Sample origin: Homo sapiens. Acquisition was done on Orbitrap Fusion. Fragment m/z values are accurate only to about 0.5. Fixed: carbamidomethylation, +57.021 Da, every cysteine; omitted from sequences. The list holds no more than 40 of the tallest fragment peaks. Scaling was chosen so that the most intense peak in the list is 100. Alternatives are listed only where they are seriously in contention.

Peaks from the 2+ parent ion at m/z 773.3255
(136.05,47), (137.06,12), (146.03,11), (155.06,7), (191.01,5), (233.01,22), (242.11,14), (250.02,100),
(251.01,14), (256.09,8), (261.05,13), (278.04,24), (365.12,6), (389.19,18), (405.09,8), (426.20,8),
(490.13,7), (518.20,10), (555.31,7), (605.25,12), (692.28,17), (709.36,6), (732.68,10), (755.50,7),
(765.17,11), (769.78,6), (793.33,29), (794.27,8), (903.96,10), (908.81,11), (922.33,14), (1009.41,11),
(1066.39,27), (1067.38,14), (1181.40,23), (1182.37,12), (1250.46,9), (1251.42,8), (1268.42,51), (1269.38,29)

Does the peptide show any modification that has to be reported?
Yes, modified as follows: a heavy SILAC label on K14.

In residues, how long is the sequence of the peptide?
It contains 14 residues.

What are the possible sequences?
NYSDGSETSSEFSK(+8.01) 99%

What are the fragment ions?
y1+ at 155.06 | y2+ at 242.11 | y3+ at 389.19 | y4+ at 518.20 | y5+ at 605.25 | y6+ at 692.28 | y7+ at 793.33 | y8+ at 922.33 | y9+ at 1009.41 | y10+ at 1066.39 | y11+ at 1181.40 | y12+ at 1268.42 | b2+ at 278.04 | b3+ at 365.12 | y12-H2O+ at 1250.46 | b2-NH3+ at 261.05 | a2+ at 250.02 | immonium Y at 136.05 | y7+ isotope at 794.27 | y10+ isotope at 1067.38 | y11+ isotope at 1182.37 | y12+ isotope at 1269.38